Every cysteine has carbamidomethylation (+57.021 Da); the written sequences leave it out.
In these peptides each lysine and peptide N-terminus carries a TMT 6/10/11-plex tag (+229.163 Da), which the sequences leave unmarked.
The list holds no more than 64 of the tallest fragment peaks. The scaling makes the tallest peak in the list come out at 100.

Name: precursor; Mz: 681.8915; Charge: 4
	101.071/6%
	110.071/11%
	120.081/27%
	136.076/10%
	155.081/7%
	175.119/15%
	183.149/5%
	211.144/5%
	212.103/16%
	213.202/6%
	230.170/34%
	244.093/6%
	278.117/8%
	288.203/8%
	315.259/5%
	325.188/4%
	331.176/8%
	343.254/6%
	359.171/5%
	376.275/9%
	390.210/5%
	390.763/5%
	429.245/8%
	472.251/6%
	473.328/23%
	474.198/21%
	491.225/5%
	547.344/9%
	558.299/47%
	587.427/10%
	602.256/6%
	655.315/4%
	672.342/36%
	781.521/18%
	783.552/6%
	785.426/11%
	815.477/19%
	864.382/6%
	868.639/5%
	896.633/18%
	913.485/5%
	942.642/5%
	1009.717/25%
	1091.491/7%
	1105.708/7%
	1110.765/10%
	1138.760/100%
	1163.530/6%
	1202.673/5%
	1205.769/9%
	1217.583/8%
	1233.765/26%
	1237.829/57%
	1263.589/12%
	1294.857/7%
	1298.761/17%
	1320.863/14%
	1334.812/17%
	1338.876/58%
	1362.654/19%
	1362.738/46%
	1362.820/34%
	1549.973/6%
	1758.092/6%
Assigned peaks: 175.119 [y1 +R]; 390.210 [y3 +TN]; 558.299 [y5 +PA]; 672.342 [y6 +N]; 785.426 [y7 +I]; 913.485 [y8 +Q]; 587.427 [b1 +K]; 783.552 [b3 +PV]; 896.633 [b4 +I]; 1009.717 [b5 +L]; 1138.760 [b6 +E]; 1237.829 [b7 +V]; 1338.876 [b8 +T]; 1549.973 [b11 +PGG]; 655.315 [y6-NH3]; 1320.863 [b8-H2O]; 868.639 [a4]; 1110.765 [a6]; 155.081 [internal-PG]; 212.103 [internal-NP]; 244.093 [internal-DQ]; 325.188 [internal-INP]; 359.171 [internal-PGGF]; 474.198 [internal-PGGFD]; 602.256 [internal-PGGFDQ]; 101.071 [imm. Q]; 120.081 [imm. F]; 230.170 [intact tag]
Peptide: KPVILEVTPGGFDQINPATNR
Conf.: near certain
Competing matches: none in contention
Modifications: only the fixed ones
Chemical formula: C117[13C]8H204N30[15N]2O35
Calculated mass: 2723.5376 Da
Explained intensity: 58%
Bonds covered: 14 of 20
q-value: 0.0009
Observed mass: 2723.537 Da
Order not fixed by the main ion series: P2-V3, P9-G11, F12-D13, P17-A18, T19-N20

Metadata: Source organism: Homo sapiens. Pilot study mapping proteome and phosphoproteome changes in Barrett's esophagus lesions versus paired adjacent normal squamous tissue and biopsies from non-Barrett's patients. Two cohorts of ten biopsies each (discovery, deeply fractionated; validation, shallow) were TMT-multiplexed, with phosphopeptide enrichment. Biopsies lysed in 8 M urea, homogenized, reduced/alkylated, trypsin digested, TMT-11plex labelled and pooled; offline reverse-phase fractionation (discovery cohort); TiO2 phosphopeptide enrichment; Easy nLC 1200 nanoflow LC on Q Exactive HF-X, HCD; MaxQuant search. Recorded for this sample: material: esophageal biopsy; multiplexed: Barrett's esophagus, paired adjacent normal and non-Barrett's control biopsies. Digestion enzyme: trypsin. Tandem mass spectra were obtained on Q Exactive HF-X. Fragment m/z values are singly charged equivalents where a charge could be assigned, and as recorded otherwise.